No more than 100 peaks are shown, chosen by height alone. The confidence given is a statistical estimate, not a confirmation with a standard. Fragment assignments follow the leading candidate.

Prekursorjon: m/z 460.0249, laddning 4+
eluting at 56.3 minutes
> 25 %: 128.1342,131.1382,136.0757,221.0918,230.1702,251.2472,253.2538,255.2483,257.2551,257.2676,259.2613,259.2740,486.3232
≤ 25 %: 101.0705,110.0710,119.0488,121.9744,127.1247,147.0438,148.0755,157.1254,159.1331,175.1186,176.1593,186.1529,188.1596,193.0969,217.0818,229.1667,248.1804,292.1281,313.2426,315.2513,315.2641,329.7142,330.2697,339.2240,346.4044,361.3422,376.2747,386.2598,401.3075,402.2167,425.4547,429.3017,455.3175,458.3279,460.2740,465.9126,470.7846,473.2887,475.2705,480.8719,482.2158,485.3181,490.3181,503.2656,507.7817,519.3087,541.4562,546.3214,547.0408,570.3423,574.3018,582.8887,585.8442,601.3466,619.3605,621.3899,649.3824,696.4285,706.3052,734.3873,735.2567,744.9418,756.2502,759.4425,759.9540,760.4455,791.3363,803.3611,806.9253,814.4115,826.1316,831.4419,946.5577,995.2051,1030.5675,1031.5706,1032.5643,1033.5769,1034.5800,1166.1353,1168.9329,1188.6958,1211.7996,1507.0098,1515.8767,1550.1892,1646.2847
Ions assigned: y_1 +K[TMT6plex] = 376.2747 | y_2 +N = 490.3181 | y_3 +E = 619.3605 | y_4 +D = 734.3873 | y_5^2+ +K[TMT6plex] = 546.3214 | y_6 +P = 1188.6958 | b_2 +YG = 221.0918 | b_3 +A = 292.1281 | b_4 +K[TMT6plex] = 649.3824 | y_2-17 = 473.2887 | y_3-18 = 601.3466 | y_6-18^2+ = 585.8442 | a_2 = 193.0969 | a_4 = 621.3899 | internal GAK[TMT6plex] = 486.3232 | internal PK[TMT6plex]D = 570.3423 | imm Y = 136.0757 | intact tag = 230.1702 | reporter = 127.1247 | reporter = 128.1342 | reporter = 131.1382
Candidates, best first:
* YGAK[TMT6plex]PK[TMT6plex]DENK[TMT6plex] (99%)
Modified residues: a TMT 6/10/11-plex tag on K4, a TMT 6/10/11-plex tag on K6 and a TMT 6/10/11-plex tag on K10
Chemical formula: C74[13C]12H140N17[15N]3O23
Calculated monoisotopic mass: 1836.0714 Da
Error: -0.5 ppm
Share of listed intensity explained: 47%
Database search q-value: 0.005
Organism: Mytilus galloprovincialis

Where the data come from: The biological material was derived from Mytilus galloprovincialis. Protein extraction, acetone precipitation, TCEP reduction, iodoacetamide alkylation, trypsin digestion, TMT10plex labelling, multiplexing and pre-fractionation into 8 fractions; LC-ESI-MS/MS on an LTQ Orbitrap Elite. Experimental condition: material: oocytes; multiplexed conditions: seawater control, DMSO 1.5 M, ethylene glycol 1.5 M, each cryoprotectant with flash freezing or monitored slow freezing; fraction: 8. The proteins were cleaved with trypsin. Instrument used: LTQ Orbitrap Elite.